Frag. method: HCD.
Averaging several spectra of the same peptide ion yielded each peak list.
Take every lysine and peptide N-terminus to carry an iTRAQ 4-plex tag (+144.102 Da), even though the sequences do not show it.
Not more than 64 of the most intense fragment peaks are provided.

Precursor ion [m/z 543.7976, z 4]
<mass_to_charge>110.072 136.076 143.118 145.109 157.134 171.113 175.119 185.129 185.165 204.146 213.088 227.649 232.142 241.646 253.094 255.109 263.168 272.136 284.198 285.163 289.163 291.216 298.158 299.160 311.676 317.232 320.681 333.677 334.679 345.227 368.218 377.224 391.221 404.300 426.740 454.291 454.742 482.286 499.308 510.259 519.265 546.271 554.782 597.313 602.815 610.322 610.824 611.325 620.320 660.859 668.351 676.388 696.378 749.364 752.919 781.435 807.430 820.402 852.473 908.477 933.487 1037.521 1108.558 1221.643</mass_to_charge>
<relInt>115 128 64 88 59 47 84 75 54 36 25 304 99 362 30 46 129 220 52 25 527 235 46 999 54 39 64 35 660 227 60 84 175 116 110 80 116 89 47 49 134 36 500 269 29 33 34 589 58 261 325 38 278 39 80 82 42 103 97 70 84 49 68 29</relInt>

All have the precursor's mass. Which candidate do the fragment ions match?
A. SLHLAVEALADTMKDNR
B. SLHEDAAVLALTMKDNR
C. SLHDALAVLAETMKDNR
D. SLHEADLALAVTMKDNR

C. Number of matched b and y ions: 10 for A, 12 for B, 27 for C and 12 for D.

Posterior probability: 99%
Fragment ions:
* 175.119 = y1
* 289.163 = y2
* 676.388 = y4
* 807.430 = y5
* 908.477 = y6
* 454.742 = y6^2
* 1037.521 = y7
* 519.265 = y7^2
* 1108.558 = y8
* 554.782 = y8^2
* 1221.643 = y9
* 611.325 = y9^2
* 660.859 = y10^2
* 696.378 = y11^2
* 752.919 = y12^2
* 232.142 = b1
* 345.227 = b2
* 482.286 = b3
* 241.646 = b3^2
* 597.313 = b4
* 299.160 = b4^2
* 668.351 = b5
* 334.679 = b5^2
* 781.435 = b6
* 391.221 = b6^2
* 852.473 = b7
* 426.740 = b7^2
* 272.136 = y2-NH3
* 510.259 = y7-H2O^2
* 546.271 = y8-NH3^2
* 602.815 = y9-NH3^2
* 204.146 = a1
* 317.232 = a2
* 454.291 = a3
* 143.118 = int(AV-CO)
* 157.134 = int(AL-CO)
* 171.113 = int(AV)
* 185.129 = int(AL)
* 253.094 = int(HD)
* 284.198 = int(LAV)
* 620.320 = int(TMKD)
* 110.072 = immonium H
* 145.109 = tag ion